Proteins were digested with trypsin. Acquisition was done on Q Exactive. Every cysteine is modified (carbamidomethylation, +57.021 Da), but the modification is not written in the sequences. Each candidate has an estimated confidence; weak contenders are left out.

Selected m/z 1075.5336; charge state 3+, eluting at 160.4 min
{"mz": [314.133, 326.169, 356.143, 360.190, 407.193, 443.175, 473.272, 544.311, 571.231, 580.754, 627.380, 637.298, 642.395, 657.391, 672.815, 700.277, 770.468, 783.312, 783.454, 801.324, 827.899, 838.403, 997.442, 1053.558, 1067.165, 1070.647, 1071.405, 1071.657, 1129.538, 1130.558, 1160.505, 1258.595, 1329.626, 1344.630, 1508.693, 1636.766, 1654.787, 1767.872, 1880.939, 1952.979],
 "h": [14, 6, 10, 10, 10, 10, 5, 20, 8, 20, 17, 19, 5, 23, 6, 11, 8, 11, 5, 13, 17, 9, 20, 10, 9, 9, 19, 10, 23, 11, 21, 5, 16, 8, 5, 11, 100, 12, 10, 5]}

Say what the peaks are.
314.133 [b3] | 326.169 [internal PLD] | 356.143 [internal PEE] | 360.190 [internal PVY] | 407.193 [y3] | 443.175 [b4] | 473.272 [internal PVYL] | 544.311 [internal PVYLA] | 571.231 [b6] | 657.391 [internal PVYLAL] | 700.277 [b7] | 783.312 [b8-H2O] | 801.324 [b8] | 827.899 [y15++] | 838.403 [y7] | 997.442 [b10] | 1129.538 [y10] | 1160.505 [b11] | 1258.595 [y11] | 1329.626 [y12] | 1344.630 [b13] | 1636.766 [y15-H2O] | 1654.787 [y15] | 1767.872 [y16] | 1880.939 [y17]

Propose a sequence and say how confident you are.
SPEEGAETPVYLALLPLDAEGPHGQFVMEK
Assignment confidence: high, 95%
Lower-ranked matches: -